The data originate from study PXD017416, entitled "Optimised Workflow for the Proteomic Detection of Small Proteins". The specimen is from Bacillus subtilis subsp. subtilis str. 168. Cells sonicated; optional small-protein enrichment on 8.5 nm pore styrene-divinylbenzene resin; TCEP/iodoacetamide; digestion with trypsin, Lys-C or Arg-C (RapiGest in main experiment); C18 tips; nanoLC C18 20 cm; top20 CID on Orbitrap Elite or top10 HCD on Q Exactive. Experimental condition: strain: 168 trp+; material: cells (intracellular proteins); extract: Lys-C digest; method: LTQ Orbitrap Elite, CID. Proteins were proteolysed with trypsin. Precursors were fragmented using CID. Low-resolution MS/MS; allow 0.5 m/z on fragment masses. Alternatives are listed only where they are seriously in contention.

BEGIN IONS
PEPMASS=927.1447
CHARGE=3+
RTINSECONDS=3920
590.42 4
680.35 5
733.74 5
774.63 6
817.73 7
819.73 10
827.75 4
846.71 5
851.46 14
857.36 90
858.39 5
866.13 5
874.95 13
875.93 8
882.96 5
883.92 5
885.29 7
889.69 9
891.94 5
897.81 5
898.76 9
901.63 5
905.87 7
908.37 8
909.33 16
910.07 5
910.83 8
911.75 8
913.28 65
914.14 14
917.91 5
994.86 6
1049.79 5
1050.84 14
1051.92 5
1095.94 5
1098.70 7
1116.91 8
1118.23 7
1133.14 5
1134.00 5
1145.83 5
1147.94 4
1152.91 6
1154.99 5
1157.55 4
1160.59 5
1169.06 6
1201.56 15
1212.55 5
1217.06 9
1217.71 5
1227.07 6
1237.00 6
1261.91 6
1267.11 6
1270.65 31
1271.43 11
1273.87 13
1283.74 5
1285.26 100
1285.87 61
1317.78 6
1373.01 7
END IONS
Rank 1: [Delta:H(2)C(2)]-LAPASDVFIEDLHEAGGVSAALNELSK (confidence 80%)
Annotated peaks: 590.42 = y5, 680.35 = b7, 857.36 = y25+++, 874.95 = b17++, 1050.84 = y20++, 1157.55 = y22++, 1201.56 = y23++, 1217.06 = b24++, 1273.87 = b25++, 1285.26 = y25++